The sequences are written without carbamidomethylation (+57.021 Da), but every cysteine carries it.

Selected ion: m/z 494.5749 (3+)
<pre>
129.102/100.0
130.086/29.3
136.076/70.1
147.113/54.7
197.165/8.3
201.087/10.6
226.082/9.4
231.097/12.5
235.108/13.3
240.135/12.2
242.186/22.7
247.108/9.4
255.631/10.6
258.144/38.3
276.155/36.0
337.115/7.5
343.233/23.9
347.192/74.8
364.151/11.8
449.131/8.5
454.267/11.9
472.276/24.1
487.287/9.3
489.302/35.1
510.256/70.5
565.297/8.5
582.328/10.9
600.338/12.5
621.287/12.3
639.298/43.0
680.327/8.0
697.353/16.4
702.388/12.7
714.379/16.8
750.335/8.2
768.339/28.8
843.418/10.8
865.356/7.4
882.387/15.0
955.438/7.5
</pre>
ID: KLTEQNEEYAEK
Certainty: near certain, 99%
Monoisotopic mass: 1480.7046 Da
Mass error: -1.1 ppm
Bond coverage: 10 of 11
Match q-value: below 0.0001
Protein: Transforming acidic coiled-coil-containing protein 3-like (LOC113498927, A0A7E5W2Z6)
Location: 130-141
Protein's organism: Trichoplusia ni
Measured neutral mass: 1480.703 Da
Peak labels:
<pre>
129.102/100.0 <y(1)-H2O>
130.086/29.3 <y(1)-NH3>
136.076/70.1 <imm. Y>
147.113/54.7 <y(1)>
197.165/8.3 <?>
201.087/10.6 <int AE>
226.082/9.4 <?>
231.097/12.5 <int TE>
235.108/13.3 <int YA>
240.135/12.2 <?>
242.186/22.7 <b(2)>
247.108/9.4 <?>
255.631/10.6 <y(4)++>
258.144/38.3 <y(2)-H2O>
276.155/36.0 <y(2)>
337.115/7.5 <?>
343.233/23.9 <b(3)>
347.192/74.8 <y(3)>
364.151/11.8 <int EYA>
449.131/8.5 <?>
454.267/11.9 <b(4)-H2O>
472.276/24.1 <b(4)>
487.287/9.3 <?>
489.302/35.1 <?>
510.256/70.5 <y(4)>
565.297/8.5 <?>
582.328/10.9 <b(5)-H2O>
600.338/12.5 <b(5)>
621.287/12.3 <y(5)-H2O>
639.298/43.0 <y(5)>
680.327/8.0 <?>
697.353/16.4 <b(6)-NH3>
702.388/12.7 <?>
714.379/16.8 <b(6)>
750.335/8.2 <y(6)-H2O>
768.339/28.8 <y(6)>
843.418/10.8 <b(7)>
865.356/7.4 <y(7)-NH3>
882.387/15.0 <y(7)>
955.438/7.5 <b(8)-NH3>
</pre>

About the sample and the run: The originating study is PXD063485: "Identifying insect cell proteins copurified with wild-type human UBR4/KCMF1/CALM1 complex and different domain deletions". Taxon: Trichoplusia ni. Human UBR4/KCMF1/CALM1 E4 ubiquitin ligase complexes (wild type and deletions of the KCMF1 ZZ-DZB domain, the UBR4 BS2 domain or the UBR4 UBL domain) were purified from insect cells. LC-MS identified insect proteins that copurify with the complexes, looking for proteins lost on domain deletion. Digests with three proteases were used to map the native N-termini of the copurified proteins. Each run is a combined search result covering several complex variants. Experimental condition: strain: High Five cells; material: purified recombinant human UBR4/KCMF1/CALM1 complex with copurified insect proteins; extract: HisTrap affinity and size-exclusion purification. The protein sample was treated with trypsin for digestion. Note that the data were acquired on Orbitrap Exploris 480 with HCD fragmentation.